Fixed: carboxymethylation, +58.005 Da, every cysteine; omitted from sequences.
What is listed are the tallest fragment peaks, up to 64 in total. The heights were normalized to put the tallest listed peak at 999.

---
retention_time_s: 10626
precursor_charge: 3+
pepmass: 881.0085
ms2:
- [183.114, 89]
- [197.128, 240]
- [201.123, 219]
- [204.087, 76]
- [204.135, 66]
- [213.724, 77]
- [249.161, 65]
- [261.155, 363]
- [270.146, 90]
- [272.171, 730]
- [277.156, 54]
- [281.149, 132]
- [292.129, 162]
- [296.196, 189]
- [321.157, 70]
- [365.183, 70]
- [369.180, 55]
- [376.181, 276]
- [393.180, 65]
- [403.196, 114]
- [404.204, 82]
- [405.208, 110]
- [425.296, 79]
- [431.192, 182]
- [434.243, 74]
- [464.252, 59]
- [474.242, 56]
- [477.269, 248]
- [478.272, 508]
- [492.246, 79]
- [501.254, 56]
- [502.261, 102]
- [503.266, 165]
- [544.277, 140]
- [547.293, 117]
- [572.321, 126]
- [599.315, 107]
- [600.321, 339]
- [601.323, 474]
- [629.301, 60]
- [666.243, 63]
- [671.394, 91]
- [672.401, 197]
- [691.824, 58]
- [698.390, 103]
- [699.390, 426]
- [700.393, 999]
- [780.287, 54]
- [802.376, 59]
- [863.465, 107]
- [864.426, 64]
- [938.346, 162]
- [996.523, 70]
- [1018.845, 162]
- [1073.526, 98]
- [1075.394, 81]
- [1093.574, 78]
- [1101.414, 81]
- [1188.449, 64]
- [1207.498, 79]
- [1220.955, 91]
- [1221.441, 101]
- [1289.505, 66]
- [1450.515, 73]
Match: VTSGFISGCSGHCTSYGTNCEN(deam)GGK
Match probability: 0.99
Cleavages seen: 13 of 24
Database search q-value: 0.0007
Taxon: Callithrix jacchus
Order taken from the database: V1-T2, S3-F5, S7-H12, G17-T18, C20-E21, G24-K25
Peak annotations:
b2-H2O	183.11
b2	201.12
y2	204.14
y3	261.16
b3-H2O	270.15
internal SGF	292.13
y4	376.18
internal TSGF	393.18
a5	464.25
b5-H2O	474.24
b5	492.25
y6	666.24
y7	780.29
y9	938.35
y19++	1018.85
y20++	1075.39
y10	1101.41
y11	1188.45
y23++	1220.96
y12	1289.51
y13	1450.52

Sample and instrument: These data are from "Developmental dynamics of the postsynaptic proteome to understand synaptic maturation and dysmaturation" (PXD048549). Organisms in this study: Callithrix jacchus and Mus musculus. Sample details: health: normal; time: adult; extract: postsynaptic density fraction. Protease for the digest: trypsin. Setup: Q Exactive HF-X, HCD.